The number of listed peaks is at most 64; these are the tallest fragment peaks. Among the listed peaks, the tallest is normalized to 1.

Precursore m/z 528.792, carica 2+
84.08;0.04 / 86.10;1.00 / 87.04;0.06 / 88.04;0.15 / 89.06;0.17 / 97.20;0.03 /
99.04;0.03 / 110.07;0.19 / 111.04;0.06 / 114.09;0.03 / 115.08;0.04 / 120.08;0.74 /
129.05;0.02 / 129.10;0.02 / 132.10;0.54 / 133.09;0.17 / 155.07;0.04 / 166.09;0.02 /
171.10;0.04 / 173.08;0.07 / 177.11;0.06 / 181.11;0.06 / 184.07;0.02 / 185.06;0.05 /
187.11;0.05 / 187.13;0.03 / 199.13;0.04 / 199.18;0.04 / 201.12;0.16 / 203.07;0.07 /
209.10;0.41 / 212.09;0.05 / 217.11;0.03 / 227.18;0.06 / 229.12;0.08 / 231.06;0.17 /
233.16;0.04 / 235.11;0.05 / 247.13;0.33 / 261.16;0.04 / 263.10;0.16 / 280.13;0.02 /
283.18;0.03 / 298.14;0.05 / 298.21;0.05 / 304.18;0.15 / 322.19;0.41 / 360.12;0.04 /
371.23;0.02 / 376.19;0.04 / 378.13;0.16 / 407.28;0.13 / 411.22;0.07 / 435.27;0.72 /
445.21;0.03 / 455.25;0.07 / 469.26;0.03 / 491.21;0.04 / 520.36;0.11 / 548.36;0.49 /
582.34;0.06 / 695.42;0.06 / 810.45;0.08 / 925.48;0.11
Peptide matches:
1) HALIIFDDL - confident, 99%
PTMs: none | Elemental formula: C50H77N11O14 | Cleavage: one end was not made by the enzyme | Order taken from the database: H1-A2
Ion assignments:
  86.10 imm L/I
  88.04 imm D
  110.07 imm H
  114.09 y1-H2O
  120.08 imm F
  132.10 y1
  181.11 a2
  199.18 int. LI-CO
  203.07 int. DD-CO
  209.10 b2
  227.18 int. LI
  229.12 y2-H2O
  231.06 int. DD
  233.16 int. IF-CO
  235.11 int. FD-CO
  247.13 y2
  261.16 int. IF
  263.10 int. FD
  298.21 int. ALI
  304.18 b3-H2O
  322.19 b3
  376.19 int. IFD
  378.13 int. FDD
  407.28 a4
  435.27 b4
  491.21 y4-H2O
  520.36 a5
  548.36 b5
  695.42 b6
  810.45 b7
  925.48 b8

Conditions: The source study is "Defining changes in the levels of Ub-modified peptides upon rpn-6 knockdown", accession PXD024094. The sample material stems from Caenorhabditis elegans. Experimental condition: material: whole worms; genotype: wild type; time: day 5 of adulthood; extract: diGly (K-ε-GG) peptide enrichment; treatment: rpn-6 RNAi. Peptides were generated by digestion with trypsin. Instrument: Q Exactive HF (fragmentation by HCD).